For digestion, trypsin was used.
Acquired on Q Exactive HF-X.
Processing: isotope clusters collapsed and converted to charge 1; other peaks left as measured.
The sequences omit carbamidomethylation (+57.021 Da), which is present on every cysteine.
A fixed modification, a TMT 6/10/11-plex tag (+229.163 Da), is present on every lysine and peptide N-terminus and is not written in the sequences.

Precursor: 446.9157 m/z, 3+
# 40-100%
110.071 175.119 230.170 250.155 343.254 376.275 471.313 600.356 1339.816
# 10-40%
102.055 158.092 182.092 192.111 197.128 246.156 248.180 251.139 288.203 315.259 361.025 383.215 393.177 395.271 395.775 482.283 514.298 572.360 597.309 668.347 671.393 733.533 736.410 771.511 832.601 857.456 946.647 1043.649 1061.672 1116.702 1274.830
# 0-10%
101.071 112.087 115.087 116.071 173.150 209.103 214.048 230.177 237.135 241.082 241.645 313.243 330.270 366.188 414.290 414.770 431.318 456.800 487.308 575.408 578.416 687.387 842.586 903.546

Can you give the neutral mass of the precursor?
(m/z − 1.00728) × 3 = 1337.725 Da.

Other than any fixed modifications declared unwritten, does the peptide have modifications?
No modification to report.

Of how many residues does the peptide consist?
10 residues long.

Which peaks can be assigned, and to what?
  175.119 y1 +R
  246.156 y2 +A
  383.215 y3 +H
  192.111 y3^2
  482.283 y4 +V
  241.645 y4^2
  597.309 y5 +D
  668.347 y6 +A
  343.254 b1 +L
  471.313 b2 +Q
  600.356 b3 +E
  671.393 b4 +A
  857.456 b6 +AD
  158.092 y1-17
  366.188 y3-17
  315.259 a1
  572.360 a3
  209.103 int. HA
  237.135 int. VH
  101.071 imm(Q)
  102.055 imm(E)
  110.071 imm(H)
  112.087 imm(R-17)
  230.170 cleaved tag

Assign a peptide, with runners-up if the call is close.
LQEAADVHAR [confident]